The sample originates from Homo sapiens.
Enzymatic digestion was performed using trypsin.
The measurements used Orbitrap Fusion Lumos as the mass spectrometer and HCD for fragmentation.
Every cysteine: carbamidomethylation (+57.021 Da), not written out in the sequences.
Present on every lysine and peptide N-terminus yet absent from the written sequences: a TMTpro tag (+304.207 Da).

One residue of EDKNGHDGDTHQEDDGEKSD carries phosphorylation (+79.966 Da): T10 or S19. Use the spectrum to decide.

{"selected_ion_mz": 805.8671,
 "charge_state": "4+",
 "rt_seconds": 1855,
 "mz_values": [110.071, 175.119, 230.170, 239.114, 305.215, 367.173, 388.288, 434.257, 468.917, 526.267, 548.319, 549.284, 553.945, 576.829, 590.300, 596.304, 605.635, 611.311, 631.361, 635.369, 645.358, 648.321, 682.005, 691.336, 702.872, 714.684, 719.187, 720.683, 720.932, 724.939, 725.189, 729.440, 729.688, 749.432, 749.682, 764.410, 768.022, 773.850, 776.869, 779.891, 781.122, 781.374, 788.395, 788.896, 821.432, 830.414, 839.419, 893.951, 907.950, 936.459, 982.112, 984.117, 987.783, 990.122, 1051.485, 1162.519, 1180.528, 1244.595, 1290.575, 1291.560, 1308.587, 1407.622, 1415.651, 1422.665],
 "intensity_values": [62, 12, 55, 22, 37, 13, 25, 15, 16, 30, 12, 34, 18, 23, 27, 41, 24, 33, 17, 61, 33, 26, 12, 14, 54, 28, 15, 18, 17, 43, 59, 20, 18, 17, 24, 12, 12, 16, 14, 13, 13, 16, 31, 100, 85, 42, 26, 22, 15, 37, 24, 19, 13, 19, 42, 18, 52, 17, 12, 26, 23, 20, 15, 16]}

The evidence from b11+++ at 605.635, b12+++ at 648.321 and b10++ at 839.419 fits S19 and not T10. The location is S19: EDKNGHDGDTHQEDDGEKS(ph)D.

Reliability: 99%
Ions assigned:
367.17  y3++
434.26  b1
549.28  b2
548.32  b4++
576.83  b5++
645.36  b6++
702.87  b7++
468.92  b7+++
788.90  b9++
526.27  b9+++
839.42  b10++
907.95  b11++
605.64  b11+++
648.32  b12+++
691.34  b13+++
768.02  b15+++
635.37  y3-H3PO4
764.41  y4-H3PO4
821.43  y5-H3PO4
936.46  y6-H3PO4
1051.49  y7-H3PO4
1180.53  y8-H3PO4
1308.59  y9-H3PO4
773.85  y11-H3PO4++
779.89  b9-H2O++
830.41  b10-H2O++
781.37  p-H3PO4++++
239.11  int TH
110.07  imm. H
305.22  tag ion